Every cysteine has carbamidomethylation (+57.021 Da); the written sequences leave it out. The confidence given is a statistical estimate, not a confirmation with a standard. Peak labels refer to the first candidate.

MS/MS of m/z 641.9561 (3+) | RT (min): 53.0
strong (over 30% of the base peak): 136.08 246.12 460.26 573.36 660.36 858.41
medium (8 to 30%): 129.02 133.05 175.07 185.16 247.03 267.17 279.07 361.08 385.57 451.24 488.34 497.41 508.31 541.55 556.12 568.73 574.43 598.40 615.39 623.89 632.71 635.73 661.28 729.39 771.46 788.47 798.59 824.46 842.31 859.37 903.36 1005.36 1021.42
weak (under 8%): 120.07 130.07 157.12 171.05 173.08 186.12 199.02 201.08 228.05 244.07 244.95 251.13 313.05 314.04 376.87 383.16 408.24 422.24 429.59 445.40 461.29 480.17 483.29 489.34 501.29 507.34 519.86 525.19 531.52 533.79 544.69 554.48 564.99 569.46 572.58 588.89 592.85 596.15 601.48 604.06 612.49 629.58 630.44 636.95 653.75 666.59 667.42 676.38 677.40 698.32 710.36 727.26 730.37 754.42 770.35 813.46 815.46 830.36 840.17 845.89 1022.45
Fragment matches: immonium Y (136.08), y1-H2O (157.12), y1 (175.07), y2 (246.12), a2 (267.17), y3 (361.08), b3 (451.24), y4 (460.26), y4 iso1 (461.29), y9++ (533.79), b8++ (568.73), y5 (573.36), y5 iso1 (574.43), y10++ or y14+++ (598.40), b9-H2O++ (623.89), b9++ (632.71), y6 (660.36), y6 iso1 (661.28), b10++ (676.38), b5 (729.39), b5 iso1 (730.37), y7-NH3 (771.46), y7 (788.47), y13++ (815.46), b6 (858.41), b6 iso1 (859.37), y8 (903.36), b7 (1021.42), b7 iso1 (1022.45)
Putative peptide: MYRYDEYDQSIVDAR
Certainty: 99%
Modified residues: none
Elemental formula: C83H122N22O29S
Monoisotopic mass: 1922.8469 Da
Precursor error: -0.2 ppm
Explained intensity: 57%
Bonds covered: 12 of 14
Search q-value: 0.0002
Measured neutral mass: 1922.846 Da
Order not shown by the fragments: M1-Y2, Y4-D5

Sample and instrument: Organisms in this study: Rhizobium sp. Leaf68 and Sphingomonas sp. Leaf257. Proteolysis was carried out with trypsin. Recorded with HCD fragmentation (instrument: Orbitrap Fusion). Expect fragment mass errors of up to 0.5 m/z.